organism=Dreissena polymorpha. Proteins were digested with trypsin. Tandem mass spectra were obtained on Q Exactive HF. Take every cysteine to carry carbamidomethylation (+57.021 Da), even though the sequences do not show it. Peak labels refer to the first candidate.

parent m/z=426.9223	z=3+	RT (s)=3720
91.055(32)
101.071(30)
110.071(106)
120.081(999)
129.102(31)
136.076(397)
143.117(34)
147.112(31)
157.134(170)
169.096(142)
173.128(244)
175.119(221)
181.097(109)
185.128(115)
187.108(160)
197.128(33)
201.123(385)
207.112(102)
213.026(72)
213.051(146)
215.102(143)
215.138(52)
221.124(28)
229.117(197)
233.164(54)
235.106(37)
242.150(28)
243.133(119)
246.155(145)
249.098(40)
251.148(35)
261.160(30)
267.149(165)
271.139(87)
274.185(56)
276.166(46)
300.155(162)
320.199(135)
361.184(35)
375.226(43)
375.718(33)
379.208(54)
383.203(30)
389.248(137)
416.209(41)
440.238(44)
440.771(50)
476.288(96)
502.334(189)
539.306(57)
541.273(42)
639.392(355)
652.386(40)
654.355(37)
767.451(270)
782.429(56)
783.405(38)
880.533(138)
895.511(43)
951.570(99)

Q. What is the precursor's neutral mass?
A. The value is 1277.745 Da, the product of (m/z − 1.00728) and 3.

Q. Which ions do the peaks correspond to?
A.
175.119: y_1
276.166: y_2
389.248: y_3
502.334: y_4
639.392: y_5
320.199: y_5++
767.451: y_6
880.533: y_7
440.771: y_7++
951.570: y_8
476.288: y_8++
215.102: b_2
375.226: y_6-H2O++
375.718: y_6-NH3++
187.108: a_2
300.155: internal DLA
379.208: internal LQH
101.071: Imm-Q
110.071: Imm-H

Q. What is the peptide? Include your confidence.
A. VDLALQHILTR 0.99

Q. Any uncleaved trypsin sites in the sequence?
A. Count: 0.

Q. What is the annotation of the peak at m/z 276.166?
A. What appears at m/z 276.166 is y_2, namely the last 2 residues (TR), charge 1+.